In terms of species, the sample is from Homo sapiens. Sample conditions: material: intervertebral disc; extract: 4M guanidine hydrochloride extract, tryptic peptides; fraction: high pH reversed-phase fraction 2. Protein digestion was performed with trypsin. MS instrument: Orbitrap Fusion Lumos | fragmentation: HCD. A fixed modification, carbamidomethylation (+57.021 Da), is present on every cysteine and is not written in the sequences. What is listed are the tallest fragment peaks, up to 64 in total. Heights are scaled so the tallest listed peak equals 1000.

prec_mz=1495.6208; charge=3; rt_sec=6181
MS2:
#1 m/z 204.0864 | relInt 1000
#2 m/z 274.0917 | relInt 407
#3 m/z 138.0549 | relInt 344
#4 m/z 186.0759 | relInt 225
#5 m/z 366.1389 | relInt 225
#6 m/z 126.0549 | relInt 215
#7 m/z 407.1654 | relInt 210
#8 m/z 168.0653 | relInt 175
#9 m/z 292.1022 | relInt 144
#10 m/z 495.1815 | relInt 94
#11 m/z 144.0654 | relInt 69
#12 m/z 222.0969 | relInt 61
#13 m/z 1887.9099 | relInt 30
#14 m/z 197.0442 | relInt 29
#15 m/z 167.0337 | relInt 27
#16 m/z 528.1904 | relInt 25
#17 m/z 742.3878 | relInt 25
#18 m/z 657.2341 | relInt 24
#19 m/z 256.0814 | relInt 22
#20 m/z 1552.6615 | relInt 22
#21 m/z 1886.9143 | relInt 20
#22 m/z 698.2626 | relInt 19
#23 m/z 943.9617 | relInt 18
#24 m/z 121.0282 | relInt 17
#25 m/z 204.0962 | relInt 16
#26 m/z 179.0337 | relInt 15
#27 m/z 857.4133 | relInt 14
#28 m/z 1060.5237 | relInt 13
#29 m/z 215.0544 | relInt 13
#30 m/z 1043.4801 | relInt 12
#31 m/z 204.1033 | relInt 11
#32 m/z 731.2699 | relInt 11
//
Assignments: no assignments
Call: none found